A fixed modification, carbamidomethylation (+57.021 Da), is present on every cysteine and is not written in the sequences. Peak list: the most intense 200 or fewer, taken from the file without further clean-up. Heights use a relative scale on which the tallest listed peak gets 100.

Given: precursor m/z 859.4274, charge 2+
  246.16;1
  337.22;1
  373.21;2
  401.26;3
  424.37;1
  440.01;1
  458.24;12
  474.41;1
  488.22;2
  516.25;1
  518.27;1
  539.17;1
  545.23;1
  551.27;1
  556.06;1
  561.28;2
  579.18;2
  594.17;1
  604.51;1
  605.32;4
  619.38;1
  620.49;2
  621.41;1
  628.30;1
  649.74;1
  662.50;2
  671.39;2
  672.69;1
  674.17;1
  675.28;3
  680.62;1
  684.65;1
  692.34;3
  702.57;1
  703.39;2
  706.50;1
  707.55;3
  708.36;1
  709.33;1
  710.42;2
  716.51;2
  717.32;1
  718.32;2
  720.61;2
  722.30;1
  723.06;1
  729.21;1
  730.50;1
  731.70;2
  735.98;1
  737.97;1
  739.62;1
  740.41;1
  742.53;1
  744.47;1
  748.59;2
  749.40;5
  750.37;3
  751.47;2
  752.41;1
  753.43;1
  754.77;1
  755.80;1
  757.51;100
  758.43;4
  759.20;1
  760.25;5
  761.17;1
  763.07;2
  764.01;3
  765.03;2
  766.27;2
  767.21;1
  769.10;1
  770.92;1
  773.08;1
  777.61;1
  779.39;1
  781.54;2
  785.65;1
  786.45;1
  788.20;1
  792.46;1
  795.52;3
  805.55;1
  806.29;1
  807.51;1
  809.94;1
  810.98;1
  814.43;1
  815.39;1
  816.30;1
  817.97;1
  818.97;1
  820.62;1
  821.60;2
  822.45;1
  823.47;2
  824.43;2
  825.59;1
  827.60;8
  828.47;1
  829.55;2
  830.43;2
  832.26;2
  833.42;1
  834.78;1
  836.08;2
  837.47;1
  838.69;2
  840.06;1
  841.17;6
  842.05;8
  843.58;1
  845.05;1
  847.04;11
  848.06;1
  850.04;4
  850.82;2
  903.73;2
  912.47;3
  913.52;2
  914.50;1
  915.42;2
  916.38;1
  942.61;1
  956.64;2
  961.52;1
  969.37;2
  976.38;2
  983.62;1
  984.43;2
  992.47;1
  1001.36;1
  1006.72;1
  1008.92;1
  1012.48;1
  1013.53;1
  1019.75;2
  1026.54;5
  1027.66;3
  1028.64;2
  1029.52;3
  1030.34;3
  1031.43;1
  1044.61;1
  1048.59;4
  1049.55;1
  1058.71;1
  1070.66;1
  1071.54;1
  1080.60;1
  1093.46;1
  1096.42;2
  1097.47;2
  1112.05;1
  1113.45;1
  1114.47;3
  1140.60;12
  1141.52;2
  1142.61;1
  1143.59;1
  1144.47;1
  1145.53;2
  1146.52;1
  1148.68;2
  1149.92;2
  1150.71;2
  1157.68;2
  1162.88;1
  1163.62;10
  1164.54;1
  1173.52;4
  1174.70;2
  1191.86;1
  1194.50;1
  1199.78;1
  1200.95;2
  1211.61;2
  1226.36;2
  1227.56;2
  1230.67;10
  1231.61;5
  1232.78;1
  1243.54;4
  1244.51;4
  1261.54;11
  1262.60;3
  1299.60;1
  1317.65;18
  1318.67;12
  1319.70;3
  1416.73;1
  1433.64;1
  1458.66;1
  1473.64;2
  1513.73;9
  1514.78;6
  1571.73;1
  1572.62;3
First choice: GM[Oxidation]PVSGFNYSTSTLLK
Probability: 0.99
PTMs: oxidation on M2
Chemical formula: C76H120N18O25S
Calculated mass: 1716.8393 Da
Precursor mass error: +0.6 ppm
Matched intensity: 38%
From protein: Glucose-6-phosphate isomerase (KP509_23G051400, A0A8T2RZS7)
Location: 531-546
Taxon: Ceratopteris richardii
Neutral mass: 1716.840 Da
Order taken from the database: G1-M2, P3-V4, S10-S12, T13-K16
Peaks accounted for: 749.40 is y7, 912.47 is y8, 1026.54 is y9, 1173.52 is y10, 1230.67 is y11, 1317.65 is y12, 1513.73 is y14, 757.51 is y14(2+), 401.26 is b4, 488.22 is b5, 692.34 is b7, 969.37 is b9, 1244.51 is b12, 675.28 is b7-NH3, 750.37 is y7 M+1, 913.52 is y8 M+1, 1027.66 is y9 M+1, 1174.70 is y10 M+1, 1231.61 is y11 M+1, 1318.67 is y12 M+1, 1514.78 is y14 M+1

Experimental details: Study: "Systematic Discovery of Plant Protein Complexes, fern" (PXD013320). The sample is from Ceratopteris richardii. The sample: run type: fraction series; material: frond extract; extract: native extract, size exclusion chromatography. Enzymatic digestion was performed using trypsin. MS instrument: Orbitrap Fusion. Fragment masses are of low resolution, good to about 0.5 m/z.